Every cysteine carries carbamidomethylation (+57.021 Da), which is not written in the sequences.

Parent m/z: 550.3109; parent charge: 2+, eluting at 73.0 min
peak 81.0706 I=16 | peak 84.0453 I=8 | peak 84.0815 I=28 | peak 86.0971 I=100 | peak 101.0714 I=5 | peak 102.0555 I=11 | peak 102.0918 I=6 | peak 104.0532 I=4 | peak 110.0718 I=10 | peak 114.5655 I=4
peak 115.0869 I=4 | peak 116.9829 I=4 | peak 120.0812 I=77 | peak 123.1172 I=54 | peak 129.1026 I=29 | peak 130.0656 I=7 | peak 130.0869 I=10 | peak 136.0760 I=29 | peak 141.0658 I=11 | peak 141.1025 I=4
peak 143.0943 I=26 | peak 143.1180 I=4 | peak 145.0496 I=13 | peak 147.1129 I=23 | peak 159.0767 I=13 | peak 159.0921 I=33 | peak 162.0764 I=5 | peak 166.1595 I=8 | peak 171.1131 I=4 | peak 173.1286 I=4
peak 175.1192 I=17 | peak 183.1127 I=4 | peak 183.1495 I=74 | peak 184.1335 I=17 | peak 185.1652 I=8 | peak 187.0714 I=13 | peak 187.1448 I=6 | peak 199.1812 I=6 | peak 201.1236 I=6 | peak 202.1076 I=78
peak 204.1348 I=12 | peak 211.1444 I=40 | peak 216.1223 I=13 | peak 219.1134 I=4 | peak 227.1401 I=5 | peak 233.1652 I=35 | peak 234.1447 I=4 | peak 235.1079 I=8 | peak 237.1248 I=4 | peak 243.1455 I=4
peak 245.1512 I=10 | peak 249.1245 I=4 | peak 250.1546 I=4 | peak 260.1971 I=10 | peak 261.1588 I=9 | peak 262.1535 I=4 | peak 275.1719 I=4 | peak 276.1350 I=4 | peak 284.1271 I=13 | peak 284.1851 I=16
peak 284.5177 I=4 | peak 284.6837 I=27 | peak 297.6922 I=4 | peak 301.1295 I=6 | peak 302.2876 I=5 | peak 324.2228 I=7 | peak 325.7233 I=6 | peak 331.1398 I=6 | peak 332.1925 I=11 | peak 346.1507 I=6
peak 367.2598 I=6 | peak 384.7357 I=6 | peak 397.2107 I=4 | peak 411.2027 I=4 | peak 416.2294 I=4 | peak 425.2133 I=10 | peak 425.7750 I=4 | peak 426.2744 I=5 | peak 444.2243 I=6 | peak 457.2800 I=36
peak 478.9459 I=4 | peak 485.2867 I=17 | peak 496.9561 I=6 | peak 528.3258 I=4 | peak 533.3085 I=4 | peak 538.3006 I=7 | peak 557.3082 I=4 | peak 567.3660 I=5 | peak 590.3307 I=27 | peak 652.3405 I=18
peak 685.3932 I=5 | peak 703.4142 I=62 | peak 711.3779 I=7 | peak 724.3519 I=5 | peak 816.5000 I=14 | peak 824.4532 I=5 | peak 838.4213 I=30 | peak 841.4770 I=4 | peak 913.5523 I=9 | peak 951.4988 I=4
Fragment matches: y1 = 147.1129 | y2 = 260.1971 | y4 = 533.3085 | y5 = 590.3307 | y6 = 703.4142 | y7 = 816.5000 | y8 = 913.5523 | y8^2 = 457.2800 | b2 = 187.0714 | b3 = 284.1271 | b4 = 397.2107 | y1-18 = 129.1026 | y1-17 = 130.0869 | a2 = 159.0767 | internal GSW = 331.1398 | internal IGSW = 444.2243 | imm K-17 = 84.0815 | imm L/I = 86.0971 | imm W = 159.0921
Possible peptides: {"ADPIIGSWLK": 0.99}
Formula: C52H82N12O14
Calculated monoisotopic mass: 1098.6073 Da
Precursor mass error: -0.1 ppm
Share of listed intensity explained: 31%
Protein: NADP-dependent oxidoreductase domain-containing protein (Esi_0036_0008, D8LL89)
Taxon: Ectocarpus siliculosus
Residues whose order the peaks leave open: A1-D2, S7-W8

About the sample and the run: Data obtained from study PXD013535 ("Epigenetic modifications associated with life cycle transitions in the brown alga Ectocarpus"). The biological material was derived from Ectocarpus siliculosus. Recorded for this sample: strain: Ec32; material: histones from isolated nuclei; extract: acid-extracted histones, SDS-PAGE gel band, protease digest. Digested with trypsin. The spectra come from Q Exactive HF-X, and fragmentation was by HCD.